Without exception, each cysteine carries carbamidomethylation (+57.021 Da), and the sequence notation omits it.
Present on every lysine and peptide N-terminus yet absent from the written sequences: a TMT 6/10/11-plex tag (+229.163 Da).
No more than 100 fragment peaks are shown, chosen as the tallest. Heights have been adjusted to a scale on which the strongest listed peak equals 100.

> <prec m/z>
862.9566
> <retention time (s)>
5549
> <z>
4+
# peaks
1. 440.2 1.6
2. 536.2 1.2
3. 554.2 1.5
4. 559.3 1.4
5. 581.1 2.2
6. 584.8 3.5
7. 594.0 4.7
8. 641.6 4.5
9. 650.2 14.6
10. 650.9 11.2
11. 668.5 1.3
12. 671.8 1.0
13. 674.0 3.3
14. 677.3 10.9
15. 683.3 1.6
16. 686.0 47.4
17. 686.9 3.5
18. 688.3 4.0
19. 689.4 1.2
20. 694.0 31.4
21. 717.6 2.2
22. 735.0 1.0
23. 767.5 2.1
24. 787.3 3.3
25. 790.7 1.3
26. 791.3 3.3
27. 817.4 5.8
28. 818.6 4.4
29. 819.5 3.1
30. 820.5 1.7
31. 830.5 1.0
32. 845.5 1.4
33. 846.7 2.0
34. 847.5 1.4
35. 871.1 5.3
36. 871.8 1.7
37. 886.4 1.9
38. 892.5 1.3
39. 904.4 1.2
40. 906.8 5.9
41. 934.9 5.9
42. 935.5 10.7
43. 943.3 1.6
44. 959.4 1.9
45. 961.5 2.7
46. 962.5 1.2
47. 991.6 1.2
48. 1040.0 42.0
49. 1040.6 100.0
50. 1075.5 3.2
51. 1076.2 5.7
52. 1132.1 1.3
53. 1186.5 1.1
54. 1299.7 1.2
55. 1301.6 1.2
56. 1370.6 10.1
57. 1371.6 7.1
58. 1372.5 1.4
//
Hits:
* EEAEESGPQLAPLGAPAPEPKPEPEPPAR | secure
Formula: C147[13C]8H244N36[15N]2O50
Theoretical neutral mass: 3447.7928 Da
Explained intensity: 49%
Bond coverage: 9 of 28
Protein: EF-hand domain-containing protein D1 (EFHD1, Q9BUP0)
Residues: 17-45
Taxon: Homo sapiens
Precursor neutral mass: 3447.797 Da
Residues the ladder does not order: E1-E4, S6-G7, P8-L10, P12-L13, P16-E19, P20-R29
Annotated peaks:
* 674.0 = y10++
* 871.1 = y14++
* 581.1 = y14+++
* 906.8 = y15++ +A
* 934.9 = y16++ +G
* 1040.0 = y18++ +PL
* 694.0 = y18+++
* 1075.5 = y19++ +A
* 717.6 = y19+++
* 688.3 = b4
* 817.4 = b5 +E
* 961.5 = b7 +SG
* 650.2 = b10++ +PQL
* 1370.6 = b11 +A
* 686.0 = b11++
* 689.4 = b4 iso1
* 962.5 = b7 iso1
* 1371.6 = b11 iso1

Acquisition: Organism: Homo sapiens. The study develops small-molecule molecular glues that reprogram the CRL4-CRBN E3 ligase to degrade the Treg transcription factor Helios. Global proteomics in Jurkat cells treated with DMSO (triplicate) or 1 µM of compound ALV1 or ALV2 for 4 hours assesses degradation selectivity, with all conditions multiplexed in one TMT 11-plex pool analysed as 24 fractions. The sample: run type: fraction series; strain: Jurkat; material: cells; health: T-cell acute lymphoblastic leukemia cell line; time: 4 hours; tmt channels: vehicle (DMSO) x3, ALV1 1 µM, ALV2 1 µM; fraction: 6. Digested with trypsin. The instrument was Orbitrap Fusion Lumos, and the fragmentation method was CID. Fragments were measured at unit resolution, so match them within 0.5 m/z.